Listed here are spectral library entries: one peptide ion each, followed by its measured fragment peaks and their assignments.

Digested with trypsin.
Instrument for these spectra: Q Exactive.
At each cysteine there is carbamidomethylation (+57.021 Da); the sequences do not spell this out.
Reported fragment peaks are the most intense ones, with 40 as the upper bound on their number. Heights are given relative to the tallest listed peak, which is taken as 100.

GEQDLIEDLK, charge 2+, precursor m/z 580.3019
-----
187.1452 = 100
782.4235 = 56
215.1405 = 23
86.0975 = 22 imm L/I
619.3599 = 17
472.2907 = 15
101.0719 = 14 imm Q
136.0765 = 14
260.1979 = 9 y2
187.0722 = 8 b2
159.0769 = 7 a2
504.2710 = 7 y4
283.1454 = 7
84.0454 = 6 imm E-H2O
141.0668 = 6
175.1200 = 6
617.3553 = 5 y5
147.1135 = 5 y1
845.4695 = 4 y7
129.1034 = 4 y1-H2O
385.2588 = 4
120.0819 = 4
478.2600 = 4 y8-H2O^2
368.2312 = 3
311.1404 = 3
143.1189 = 3
375.2269 = 3 y3
142.1233 = 3
730.4340 = 3 y6
244.0943 = 3
378.2033 = 2
358.1632 = 2 internal IED
516.2952 = 2
229.1187 = 2
973.5295 = 2 y8
273.0773 = 2
130.0868 = 2 y1-NH3
84.0821 = 2 imm K-NH3
215.1212 = 2
157.1348 = 2
-----
Assignment confidence: almost certain, 99%

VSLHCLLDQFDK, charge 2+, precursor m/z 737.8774
-----
110.0724 = 100 imm H
588.2801 = 96 y9^2
120.0817 = 88 imm F
1038.4879 = 81 y8
262.1418 = 58 y2
129.1028 = 54 y1-H2O
147.1134 = 53 y1
175.1193 = 45
710.3610 = 45 b6
228.1348 = 40
878.4554 = 37 y7
200.1418 = 36
634.1927 = 33
682.3984 = 32
130.0872 = 30 y1-NH3
357.1805 = 29
938.4840 = 28 b8
243.4085 = 27
372.6861 = 27
244.1313 = 27 y2-H2O
249.1591 = 27
623.6577 = 25
198.1751 = 25
227.1765 = 25 internal LL
133.2037 = 25
302.5604 = 24
120.6662 = 23
136.2539 = 22
-----
Assignment confidence: almost certain, 99%

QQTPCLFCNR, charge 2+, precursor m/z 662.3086
-----
966.4336 = 100 y7
937.5511 = 97
175.1203 = 85 y1
129.1033 = 60
240.0991 = 56 b2-NH3
386.2064 = 53
469.2802 = 44
240.1357 = 41
653.2944 = 38 p-H2O^2
228.1358 = 38
1067.4744 = 35 y8
120.0815 = 34 imm F
596.2643 = 33 y4
483.7216 = 32 y7^2
709.3502 = 32 y5
239.1165 = 31 b2-H2O
840.5045 = 30
375.2048 = 29
258.1457 = 29
222.1251 = 27
101.0722 = 23 a1
340.1643 = 22 b3-H2O
515.3356 = 22
136.0770 = 21
418.2500 = 20
129.0669 = 20
869.3800 = 19 y6
645.3795 = 18
210.0268 = 18
644.7934 = 17
271.1785 = 17
449.1969 = 17 y3
257.1265 = 17 b2
258.0927 = 17 internal PC
110.0726 = 15
211.1211 = 15
212.1049 = 14
146.0934 = 14
368.1959 = 14
158.0934 = 13 y1-NH3
-----
Assignment confidence: almost certain, 99%

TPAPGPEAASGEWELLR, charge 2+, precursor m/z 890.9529
-----
756.3793 = 100 y14^2
1511.7610 = 45 y14
989.5115 = 34 y8
1414.7040 = 32 y13
1060.5472 = 31 y9
1131.5907 = 27 y10
1357.6962 = 22 y12
679.3439 = 20 y12^2
199.1092 = 19 b2
791.8987 = 17 y15^2
171.1142 = 16 a2
1488.7859 = 14
155.0826 = 13 internal PG
270.1473 = 11 b3
175.1197 = 11 y1
498.0679 = 11
654.3064 = 11
462.9822 = 10
690.4841 = 10
256.1296 = 10
252.1367 = 9 b3-H2O
421.5091 = 9
129.1025 = 9
250.2499 = 9
227.1056 = 8 internal PE
259.4315 = 8
134.2765 = 6
127.7956 = 5
-----
Assignment confidence: almost certain, 99%